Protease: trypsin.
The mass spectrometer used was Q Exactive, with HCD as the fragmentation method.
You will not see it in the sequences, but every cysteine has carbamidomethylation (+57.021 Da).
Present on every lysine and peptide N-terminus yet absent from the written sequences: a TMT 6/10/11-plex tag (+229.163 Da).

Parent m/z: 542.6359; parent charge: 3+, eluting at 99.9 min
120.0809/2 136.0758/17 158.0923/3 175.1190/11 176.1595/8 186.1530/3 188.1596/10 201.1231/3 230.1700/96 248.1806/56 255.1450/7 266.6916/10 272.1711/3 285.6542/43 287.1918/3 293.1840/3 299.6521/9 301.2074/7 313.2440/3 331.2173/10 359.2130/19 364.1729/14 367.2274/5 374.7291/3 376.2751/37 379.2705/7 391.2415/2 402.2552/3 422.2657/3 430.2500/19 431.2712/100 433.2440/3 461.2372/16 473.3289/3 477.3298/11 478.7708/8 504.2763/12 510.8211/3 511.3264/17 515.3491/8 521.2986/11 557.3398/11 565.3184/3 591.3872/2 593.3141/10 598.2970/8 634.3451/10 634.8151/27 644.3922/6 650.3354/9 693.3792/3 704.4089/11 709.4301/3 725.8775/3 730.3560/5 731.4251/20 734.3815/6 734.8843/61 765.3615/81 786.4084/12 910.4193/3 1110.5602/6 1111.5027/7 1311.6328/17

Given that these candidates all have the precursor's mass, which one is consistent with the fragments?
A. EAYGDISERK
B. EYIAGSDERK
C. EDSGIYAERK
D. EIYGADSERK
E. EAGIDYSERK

Best fit: A
Matched fragment ions of the b and y series: 11 for A, 5 for B, 5 for C, 6 for D and 7 for E.

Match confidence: confident
Fragment annotation: 136.0758 (immonium Y), 230.1700 (whole tag), 266.6916 (y2++), 331.2173 (y3++), 359.2130 (b1), 374.7291 (y4++), 376.2751 (y1), 402.2552 (a2), 422.2657 (y5-H2O++), 430.2500 (b2), 431.2712 (y5++), 515.3491 (y2-NH3), 565.3184 (a3), 593.3141 (b3), 634.3451 (y9++), 644.3922 (y3-NH3), 650.3354 (b4), 731.4251 (y4-NH3), 765.3615 (b5)